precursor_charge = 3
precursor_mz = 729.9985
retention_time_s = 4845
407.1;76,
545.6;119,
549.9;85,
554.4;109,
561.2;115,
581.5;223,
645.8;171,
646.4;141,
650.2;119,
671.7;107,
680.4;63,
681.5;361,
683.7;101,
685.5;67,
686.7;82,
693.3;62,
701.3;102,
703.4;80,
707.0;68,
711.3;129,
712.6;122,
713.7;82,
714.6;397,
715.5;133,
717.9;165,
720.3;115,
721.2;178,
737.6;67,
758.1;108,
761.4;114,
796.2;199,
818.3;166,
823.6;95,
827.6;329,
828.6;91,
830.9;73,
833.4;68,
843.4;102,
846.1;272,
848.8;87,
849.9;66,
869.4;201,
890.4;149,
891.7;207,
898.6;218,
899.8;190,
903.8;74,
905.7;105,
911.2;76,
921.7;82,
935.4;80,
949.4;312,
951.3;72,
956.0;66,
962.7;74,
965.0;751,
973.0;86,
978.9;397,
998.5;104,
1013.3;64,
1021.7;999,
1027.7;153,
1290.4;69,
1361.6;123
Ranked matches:
  MTPGC(pam)EAEAEAEALC(cam)FFIK (65%)
Precursor neutral mass: 2186.974 Da
Labelled peaks: 549.9 [y9++]; 554.4 [y4]; 561.2 [b5]; 581.5 [b11++]; 645.8 [b12++]; 650.2 [y11++]; 681.5 [b13++]; 714.6 [y5 or y12++]; 761.4 [b7]; 818.3 [b15++]; 827.6 [y6]; 828.6 [y6 13C]; 890.4 [b8]; 891.7 [b16++]; 898.6 [y7]; 956.0 [b17-H2O++]; 965.0 [b17++]; 978.9 [y17++]; 1021.7 [b18++]; 1027.7 [y8]; 1361.6 [b13]

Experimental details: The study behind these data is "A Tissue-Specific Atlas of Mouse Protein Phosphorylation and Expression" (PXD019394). The biological material was derived from Mus musculus. Protease: trypsin. Instrument: LTQ Orbitrap, CID. Low-resolution MS/MS; allow 0.5 m/z on fragment masses.